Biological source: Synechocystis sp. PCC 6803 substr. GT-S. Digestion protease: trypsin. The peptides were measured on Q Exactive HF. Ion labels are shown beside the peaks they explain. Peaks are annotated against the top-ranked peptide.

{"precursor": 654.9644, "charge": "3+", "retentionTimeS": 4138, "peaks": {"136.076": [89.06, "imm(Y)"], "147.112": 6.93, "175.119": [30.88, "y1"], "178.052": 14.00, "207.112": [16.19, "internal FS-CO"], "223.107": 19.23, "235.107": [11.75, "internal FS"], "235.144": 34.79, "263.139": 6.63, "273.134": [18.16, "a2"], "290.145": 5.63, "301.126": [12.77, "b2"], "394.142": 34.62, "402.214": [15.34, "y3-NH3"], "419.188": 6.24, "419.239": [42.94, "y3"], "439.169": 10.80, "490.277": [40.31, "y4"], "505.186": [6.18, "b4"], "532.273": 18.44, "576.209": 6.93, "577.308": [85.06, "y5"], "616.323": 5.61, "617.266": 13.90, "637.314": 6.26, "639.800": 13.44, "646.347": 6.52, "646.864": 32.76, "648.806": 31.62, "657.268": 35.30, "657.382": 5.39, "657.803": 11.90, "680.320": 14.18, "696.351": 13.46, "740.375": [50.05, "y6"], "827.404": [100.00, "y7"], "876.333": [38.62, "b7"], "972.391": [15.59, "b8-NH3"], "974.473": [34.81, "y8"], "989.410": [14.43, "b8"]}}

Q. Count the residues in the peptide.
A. 16 residues.

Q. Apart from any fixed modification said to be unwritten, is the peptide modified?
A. Yes, record oxidation on M4.

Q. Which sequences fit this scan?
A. NWGM[Oxidation]QQDLFSYSAPFR (prob. 99%)

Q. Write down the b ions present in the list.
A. b2, b4, b7 and b8.

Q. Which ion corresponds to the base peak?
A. The peak at m/z 827.404 comes from y7, that is, the last 7 residues (SYSAPFR), charge 1+.